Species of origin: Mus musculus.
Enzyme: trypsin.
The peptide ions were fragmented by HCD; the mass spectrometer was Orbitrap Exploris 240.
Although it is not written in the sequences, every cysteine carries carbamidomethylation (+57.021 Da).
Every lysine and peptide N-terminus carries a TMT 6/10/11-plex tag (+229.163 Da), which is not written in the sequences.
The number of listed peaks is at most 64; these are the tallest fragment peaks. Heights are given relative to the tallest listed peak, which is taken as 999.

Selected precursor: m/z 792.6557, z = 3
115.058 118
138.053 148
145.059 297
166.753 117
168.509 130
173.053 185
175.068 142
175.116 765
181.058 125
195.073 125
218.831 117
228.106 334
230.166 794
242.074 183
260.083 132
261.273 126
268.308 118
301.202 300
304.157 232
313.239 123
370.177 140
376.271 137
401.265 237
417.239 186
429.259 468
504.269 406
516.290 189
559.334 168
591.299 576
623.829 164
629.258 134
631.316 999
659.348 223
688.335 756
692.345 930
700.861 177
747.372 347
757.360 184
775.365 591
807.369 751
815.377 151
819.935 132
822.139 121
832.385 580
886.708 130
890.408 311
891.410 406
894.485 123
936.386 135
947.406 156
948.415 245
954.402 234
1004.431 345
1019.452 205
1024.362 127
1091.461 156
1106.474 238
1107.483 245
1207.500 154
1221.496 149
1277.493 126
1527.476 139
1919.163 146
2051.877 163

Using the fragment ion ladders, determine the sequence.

The precursor appears at m/z 792.6557 with charge 3+; its neutral mass is 2374.945 Da.

y ions read from the C-terminal end; the starting point is water plus a proton (19.018):
y1 175.116: +156.098 = R
y2 304.157: +129.041 = E
y3 417.239: +113.082 = L/I
y4 504.269: +87.030 = S
y5 591.299: +87.030 = S
y6 692.345: +101.046 = T
y7 807.369: +115.024 = D
y8 954.402: +147.033 = M(+15.99)
Step from the last y ion to MH+: 1421.55 = a gap, left open

b ions: N-terminus first, starting mass one proton (1.007):
b1 301.202: +300.195 = A with the terminal +229.16
b2 429.259: +128.057 = Q
b3 516.290: +87.031 = S
b4 631.316: +115.026 = possibly D
b5 688.335: +57.019 = G
b6 775.365: +87.030 = S
b7 832.385: +57.020 = G
b8 947.406: +115.021 = possibly D
b9 1004.431: +57.025 = G
b10 1091.461: +87.030 = S

Given the precursor mass, the b ion at 1091.461 and the y ion at 954.402 break bonds that are 331.10 apart: a gap, left open

Partial sequence: AQS<115.026>GSG<115.021>GS<331.10>M[Oxidation]DTSSLER. Each L may be isoleucine.

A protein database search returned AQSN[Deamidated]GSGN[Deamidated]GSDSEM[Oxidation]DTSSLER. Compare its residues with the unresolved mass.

N[Deamidated] weighs 115.027, for the gap of 115.026.
N[Deamidated] weighs 115.027, for the gap of 115.021.
DSE weighs 331.102, for the gap of 331.10.
The peptide's calculated mass is 2374.987 Da.

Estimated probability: 0.99
Explained peaks:
145.059 internal GS
173.053 internal N[Deamidated]G
175.068 internal SS
175.116 y1
230.166 intact tag
242.074 internal SN[Deamidated]G-H2O
260.083 internal SN[Deamidated]G
301.202 b1
304.157 y2
401.265 a2
417.239 y3
429.259 b2
504.269 y4
516.290 b3
591.299 y5
631.316 b4
688.335 b5
692.345 y6
747.372 a6
757.360 b6-H2O
775.365 b6
807.369 y7
832.385 b7
890.408 y8-CH4SO
936.386 y8-H2O
947.406 b8
954.402 y8
1004.431 b9
1019.452 y9-CH4SO
1091.461 b10
1106.474 y10-CH4SO
1107.483 y10-CH4SO isotope
1221.496 y11-CH4SO